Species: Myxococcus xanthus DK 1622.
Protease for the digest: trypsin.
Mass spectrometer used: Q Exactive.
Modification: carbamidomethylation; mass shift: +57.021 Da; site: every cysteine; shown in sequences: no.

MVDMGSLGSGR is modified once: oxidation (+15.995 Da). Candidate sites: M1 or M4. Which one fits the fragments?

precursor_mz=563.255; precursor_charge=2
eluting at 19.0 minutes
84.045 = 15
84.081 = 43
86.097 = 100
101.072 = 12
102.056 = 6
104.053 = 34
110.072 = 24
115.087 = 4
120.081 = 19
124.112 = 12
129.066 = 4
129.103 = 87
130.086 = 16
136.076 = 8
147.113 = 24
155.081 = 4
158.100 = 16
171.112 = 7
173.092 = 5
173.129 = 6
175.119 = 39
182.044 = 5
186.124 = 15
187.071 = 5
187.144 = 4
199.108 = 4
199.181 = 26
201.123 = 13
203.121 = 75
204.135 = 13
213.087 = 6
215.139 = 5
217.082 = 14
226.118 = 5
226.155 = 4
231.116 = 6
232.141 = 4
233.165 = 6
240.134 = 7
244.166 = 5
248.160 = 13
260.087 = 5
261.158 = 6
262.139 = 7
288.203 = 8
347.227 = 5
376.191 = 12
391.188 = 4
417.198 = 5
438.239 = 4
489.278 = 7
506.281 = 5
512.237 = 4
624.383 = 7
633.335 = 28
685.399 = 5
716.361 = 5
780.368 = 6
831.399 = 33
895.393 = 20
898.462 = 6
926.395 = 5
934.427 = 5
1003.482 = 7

MVDM[Oxidation]GSLGSGR, with M4 as the site. M4, not M1, is consistent with b2 at 231.116, y8 at 780.368 and y9 at 895.393.

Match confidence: confident, 99%
Fragment matches:
* 175.119 = y1 +R
* 232.141 = y2 +G
* 376.191 = y4 +GS
* 489.278 = y5 +L
* 633.335 = y7 +GS
* 780.368 = y8 +M[Oxidation]
* 895.393 = y9 +D
* 231.116 = b2 +MV
* 831.399 = y9-64
* 203.121 = a2
* 86.097 = immonium L/I
* 104.053 = immonium M